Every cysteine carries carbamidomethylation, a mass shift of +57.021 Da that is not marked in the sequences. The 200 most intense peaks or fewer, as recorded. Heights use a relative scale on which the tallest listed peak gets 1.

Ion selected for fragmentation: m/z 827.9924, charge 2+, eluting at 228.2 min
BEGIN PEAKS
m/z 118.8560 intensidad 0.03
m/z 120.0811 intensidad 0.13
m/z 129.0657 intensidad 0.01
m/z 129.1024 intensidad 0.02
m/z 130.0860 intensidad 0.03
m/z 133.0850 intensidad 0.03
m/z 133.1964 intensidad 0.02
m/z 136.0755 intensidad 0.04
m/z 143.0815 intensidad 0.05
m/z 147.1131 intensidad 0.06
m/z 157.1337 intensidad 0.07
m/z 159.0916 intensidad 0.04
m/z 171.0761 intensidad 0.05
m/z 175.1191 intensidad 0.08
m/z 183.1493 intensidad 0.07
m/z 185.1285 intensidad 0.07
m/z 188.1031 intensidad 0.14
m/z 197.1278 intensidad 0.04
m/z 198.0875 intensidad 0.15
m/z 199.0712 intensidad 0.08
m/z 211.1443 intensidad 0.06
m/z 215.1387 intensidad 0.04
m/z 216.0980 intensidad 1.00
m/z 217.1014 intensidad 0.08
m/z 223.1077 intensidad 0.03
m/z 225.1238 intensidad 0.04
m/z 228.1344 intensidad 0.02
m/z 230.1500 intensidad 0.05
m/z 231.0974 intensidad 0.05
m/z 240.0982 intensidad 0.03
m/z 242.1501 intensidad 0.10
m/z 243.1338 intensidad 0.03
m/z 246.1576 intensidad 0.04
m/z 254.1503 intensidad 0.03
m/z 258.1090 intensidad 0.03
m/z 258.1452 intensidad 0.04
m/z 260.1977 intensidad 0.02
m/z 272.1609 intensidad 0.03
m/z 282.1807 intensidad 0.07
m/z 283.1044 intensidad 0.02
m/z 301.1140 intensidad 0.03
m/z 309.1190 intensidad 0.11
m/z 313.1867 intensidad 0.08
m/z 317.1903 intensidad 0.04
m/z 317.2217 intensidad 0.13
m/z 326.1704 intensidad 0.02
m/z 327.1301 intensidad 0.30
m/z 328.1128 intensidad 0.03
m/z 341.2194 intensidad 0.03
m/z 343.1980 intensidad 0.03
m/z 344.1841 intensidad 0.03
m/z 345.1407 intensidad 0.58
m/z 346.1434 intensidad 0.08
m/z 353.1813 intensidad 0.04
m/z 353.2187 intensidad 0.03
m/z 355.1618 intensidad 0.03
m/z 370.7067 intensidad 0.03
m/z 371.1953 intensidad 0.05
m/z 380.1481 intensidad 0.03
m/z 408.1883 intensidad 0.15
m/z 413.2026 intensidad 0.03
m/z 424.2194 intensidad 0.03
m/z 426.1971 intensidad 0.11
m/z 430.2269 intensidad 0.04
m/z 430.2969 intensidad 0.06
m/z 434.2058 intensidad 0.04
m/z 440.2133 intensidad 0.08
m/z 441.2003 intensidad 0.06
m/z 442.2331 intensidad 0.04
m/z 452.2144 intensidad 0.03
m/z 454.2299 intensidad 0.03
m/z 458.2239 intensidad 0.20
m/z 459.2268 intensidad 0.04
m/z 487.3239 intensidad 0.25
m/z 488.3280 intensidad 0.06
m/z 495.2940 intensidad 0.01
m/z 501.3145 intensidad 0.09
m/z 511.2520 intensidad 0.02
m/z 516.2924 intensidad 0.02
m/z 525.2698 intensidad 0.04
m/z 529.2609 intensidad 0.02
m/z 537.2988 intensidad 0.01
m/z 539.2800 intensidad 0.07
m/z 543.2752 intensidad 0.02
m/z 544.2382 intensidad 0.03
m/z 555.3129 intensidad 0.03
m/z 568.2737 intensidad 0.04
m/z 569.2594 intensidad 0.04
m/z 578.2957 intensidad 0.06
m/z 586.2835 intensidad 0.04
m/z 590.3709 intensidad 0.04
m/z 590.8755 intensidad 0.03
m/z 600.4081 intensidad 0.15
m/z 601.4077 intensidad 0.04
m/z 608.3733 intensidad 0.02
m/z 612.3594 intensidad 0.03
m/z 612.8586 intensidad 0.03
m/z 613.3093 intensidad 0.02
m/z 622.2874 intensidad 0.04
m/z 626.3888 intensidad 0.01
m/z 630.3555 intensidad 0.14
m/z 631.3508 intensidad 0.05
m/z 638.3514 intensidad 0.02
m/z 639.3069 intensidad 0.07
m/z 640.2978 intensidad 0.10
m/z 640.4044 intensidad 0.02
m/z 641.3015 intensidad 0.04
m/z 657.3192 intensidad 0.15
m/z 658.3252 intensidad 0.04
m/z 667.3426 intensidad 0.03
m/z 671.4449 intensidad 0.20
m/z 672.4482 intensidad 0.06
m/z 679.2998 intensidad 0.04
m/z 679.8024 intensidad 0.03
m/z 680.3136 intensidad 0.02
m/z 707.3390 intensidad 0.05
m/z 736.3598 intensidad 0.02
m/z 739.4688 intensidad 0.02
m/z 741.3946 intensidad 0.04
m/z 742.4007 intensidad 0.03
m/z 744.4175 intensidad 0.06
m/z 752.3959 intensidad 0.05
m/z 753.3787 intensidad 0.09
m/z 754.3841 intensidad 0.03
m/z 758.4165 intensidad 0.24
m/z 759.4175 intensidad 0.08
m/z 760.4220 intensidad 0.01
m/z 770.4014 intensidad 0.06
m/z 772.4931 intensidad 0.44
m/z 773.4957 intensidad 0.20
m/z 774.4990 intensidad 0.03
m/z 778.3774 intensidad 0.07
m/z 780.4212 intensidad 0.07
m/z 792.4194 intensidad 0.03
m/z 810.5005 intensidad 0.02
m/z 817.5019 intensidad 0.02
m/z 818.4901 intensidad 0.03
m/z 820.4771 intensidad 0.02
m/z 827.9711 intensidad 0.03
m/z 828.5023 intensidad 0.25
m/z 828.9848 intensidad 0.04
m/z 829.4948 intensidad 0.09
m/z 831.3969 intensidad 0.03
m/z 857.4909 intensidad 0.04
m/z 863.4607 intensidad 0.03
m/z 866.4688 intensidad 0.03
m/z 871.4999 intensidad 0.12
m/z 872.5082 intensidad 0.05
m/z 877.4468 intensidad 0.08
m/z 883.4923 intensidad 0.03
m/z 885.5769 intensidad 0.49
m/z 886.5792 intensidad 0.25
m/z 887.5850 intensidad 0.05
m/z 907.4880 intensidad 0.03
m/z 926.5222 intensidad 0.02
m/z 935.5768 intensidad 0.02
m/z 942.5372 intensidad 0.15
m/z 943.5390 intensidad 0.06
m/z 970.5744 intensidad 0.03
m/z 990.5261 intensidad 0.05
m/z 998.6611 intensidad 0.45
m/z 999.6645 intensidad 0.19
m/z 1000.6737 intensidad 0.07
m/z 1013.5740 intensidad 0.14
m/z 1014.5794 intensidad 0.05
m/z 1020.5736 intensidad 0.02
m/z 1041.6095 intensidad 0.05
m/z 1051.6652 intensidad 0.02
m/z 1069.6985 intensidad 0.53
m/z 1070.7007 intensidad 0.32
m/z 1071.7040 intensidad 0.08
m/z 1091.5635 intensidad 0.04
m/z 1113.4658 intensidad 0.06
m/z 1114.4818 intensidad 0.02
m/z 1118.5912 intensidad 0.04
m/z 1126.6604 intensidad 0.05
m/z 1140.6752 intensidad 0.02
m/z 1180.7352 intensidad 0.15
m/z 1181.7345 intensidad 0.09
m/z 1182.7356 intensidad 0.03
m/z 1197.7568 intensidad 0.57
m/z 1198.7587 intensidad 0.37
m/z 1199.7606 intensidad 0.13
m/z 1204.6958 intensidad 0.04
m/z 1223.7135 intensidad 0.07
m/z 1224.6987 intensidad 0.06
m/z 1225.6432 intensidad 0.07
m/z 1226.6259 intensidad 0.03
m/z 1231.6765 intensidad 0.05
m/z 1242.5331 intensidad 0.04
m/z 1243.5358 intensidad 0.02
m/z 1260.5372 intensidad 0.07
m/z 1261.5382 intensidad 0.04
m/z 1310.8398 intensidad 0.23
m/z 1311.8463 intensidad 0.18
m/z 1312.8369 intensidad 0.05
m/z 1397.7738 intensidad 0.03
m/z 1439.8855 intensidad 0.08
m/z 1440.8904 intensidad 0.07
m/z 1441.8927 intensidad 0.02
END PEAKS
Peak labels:
ion	m/z
y1-H2O	129.1024
y1-NH3	130.0860
y1	147.1131
internal AL-CO	157.1337
internal AL	185.1285
a2	188.1031
internal IT-H2O	197.1278
b2-H2O	198.0875
b2-NH3	199.0712
internal IT	215.1387
b2	216.0980
b2 iso1	217.1014
internal EI-H2O	225.1238
internal GLG	228.1344
internal TE	231.0974
internal IQ	242.1501
internal EI	243.1338
y2	260.1977
internal IQA	313.1867
y3	317.2217
internal TEI-H2O	326.1704
b3-H2O	327.1301
b3-NH3	328.1128
internal LGLG	341.2194
internal TALG	343.1980
internal TEI	344.1841
b3	345.1407
b3 iso1	346.1434
internal EIQ-H2O	353.1813
internal EIQ	371.1953
a4	430.2269
b4-H2O	440.2133
b4-NH3	441.2003
internal EIQA	442.2331
b4	458.2239
b4 iso1	459.2268
y5	487.3239
y5 iso1	488.3280
b5-H2O	568.2737
b5-NH3	569.2594
b5	586.2835
y12-H2O 2+	590.3709
y12-H2O 2+ iso1	590.8755
y6	600.4081
y6 iso1	601.4077
b6-H2O	639.3069
b6-NH3	640.2978
b6-NH3 iso1	641.3015
b6	657.3192
b6 iso1	658.3252
y7	671.4449
y7 iso1	672.4482
b7-H2O	752.3959
b7-NH3	753.3787
b7-NH3 iso1	754.3841
b7	770.4014
y8	772.4931
y8 iso1	773.4957
y8 iso2	774.4990
b8-NH3	866.4688
b8	883.4923
y9	885.5769
y9 iso1	886.5792
y9 iso2	887.5850
y10	998.6611
y10 iso1	999.6645
y10 iso2	1000.6737
y11	1069.6985
y11 iso1	1070.7007
y11 iso2	1071.7040
y12-NH3	1180.7352
y12-NH3 iso1	1181.7345
y12-NH3 iso2	1182.7356
y12	1197.7568
y12 iso1	1198.7587
y12 iso2	1199.7606
y13	1310.8398
y13 iso1	1311.8463
y14	1439.8855
y14 iso1	1440.8904
y14 iso2	1441.8927
Likeliest peptide: NTEIQALITALGLGIK
Confidence in the match: 99%
Other candidates: none in contention
Monoisotopic mass: 1653.9665 Da; Backbone bonds with an ion: 13 of 15; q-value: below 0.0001; Precursor neutral mass: 1653.970 Da; Order not fixed by the main ion series: N1-T2, G12-L13

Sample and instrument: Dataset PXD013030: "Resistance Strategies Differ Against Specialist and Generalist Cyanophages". Conditions of this sample: organism: Synechococcus; treatment: cyanophage infection. Proteins were proteolysed with trypsin. Spectra were recorded on Q Exactive using HCD fragmentation.